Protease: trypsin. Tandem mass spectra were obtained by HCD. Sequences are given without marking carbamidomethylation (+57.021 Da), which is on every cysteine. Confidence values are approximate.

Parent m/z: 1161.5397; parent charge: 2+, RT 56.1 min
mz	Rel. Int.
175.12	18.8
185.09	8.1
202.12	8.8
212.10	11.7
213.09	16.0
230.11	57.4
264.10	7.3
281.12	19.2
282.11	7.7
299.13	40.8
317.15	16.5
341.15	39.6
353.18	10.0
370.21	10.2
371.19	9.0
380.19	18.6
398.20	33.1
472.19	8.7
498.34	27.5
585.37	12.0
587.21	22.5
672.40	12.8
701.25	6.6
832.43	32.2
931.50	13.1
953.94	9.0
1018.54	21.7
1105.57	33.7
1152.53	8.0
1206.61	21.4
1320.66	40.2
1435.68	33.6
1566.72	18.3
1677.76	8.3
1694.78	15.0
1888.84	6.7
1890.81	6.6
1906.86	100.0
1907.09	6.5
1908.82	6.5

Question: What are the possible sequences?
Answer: QTSVPDQMDNTSSVCSSPLIR - 98%

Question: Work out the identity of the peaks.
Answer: 175.12 (y1); 498.34 (y4); 585.37 (y5); 672.40 (y6); 832.43 (y7); 931.50 (y8); 1018.54 (y9); 1105.57 (y10); 1206.61 (y11); 1320.66 (y12); 1435.68 (y13); 1566.72 (y14); 1694.78 (y15); 1906.86 (y17); 953.94 (y17(2+)); 230.11 (b2); 317.15 (b3); 1677.76 (y15-NH3); 1888.84 (y17-H2O); 212.10 (b2-H2O); 213.09 (b2-NH3); 299.13 (b3-H2O); 398.20 (b4-H2O); 202.12 (a2); 1152.53 (precursor-H2O(2+)); 185.09 (internal SP); 341.15 (internal PDQ); 472.19 (internal PDQM); 587.21 (internal PDQMD); 701.25 (internal PDQMDN)

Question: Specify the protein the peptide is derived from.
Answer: Sorting nexin-16 (SNX16, P57768), residues 54 to 74.

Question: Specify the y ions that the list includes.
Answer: y1, y4, y5, y6, y7, y8, y9, y10, y11, y12, y13, y14, y15 and y17.